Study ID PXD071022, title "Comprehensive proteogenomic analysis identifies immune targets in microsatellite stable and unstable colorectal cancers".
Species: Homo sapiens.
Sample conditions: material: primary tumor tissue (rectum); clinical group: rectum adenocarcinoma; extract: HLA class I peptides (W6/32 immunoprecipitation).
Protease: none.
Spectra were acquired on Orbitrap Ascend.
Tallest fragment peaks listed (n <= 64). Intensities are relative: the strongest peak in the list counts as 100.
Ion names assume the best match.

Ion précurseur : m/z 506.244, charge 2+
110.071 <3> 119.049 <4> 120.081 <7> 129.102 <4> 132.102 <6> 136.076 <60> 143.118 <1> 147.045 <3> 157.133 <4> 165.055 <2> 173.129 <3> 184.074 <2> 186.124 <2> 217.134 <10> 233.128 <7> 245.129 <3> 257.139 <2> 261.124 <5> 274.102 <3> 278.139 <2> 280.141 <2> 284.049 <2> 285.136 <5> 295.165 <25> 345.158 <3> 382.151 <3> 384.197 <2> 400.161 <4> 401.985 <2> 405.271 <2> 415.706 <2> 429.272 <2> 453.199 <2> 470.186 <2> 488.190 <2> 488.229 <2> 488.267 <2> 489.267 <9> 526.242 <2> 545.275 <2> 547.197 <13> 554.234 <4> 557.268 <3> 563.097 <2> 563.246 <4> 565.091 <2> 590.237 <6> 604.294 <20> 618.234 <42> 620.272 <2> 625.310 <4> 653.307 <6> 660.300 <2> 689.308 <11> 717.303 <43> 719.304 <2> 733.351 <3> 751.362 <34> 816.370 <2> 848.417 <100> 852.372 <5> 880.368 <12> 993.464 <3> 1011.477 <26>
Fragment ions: y1 (132.102), y5 (489.267), y6 (604.294), y7 (751.362), y8 (848.417), b2 (261.124), y7-H2O (733.351), y8-H2O++ (415.706), a2 (233.128), parent (1011.477), internal-GK (186.124), internal-PF-CO (217.134), internal-PF (245.129), internal-PFDGK (545.275), internal-PFDGKD (660.300), imm(F) (120.081), imm(Y) (136.076)
Leading candidate: YPFDGKDGL
Certainty: almost certain
Modifications: none
Elemental formula: C47H66N10O15
Theoretical neutral mass: 1010.4709 Da
Matched intensity: 54%
Observed mass: 1010.473 Da
Order taken from the database: G5-G8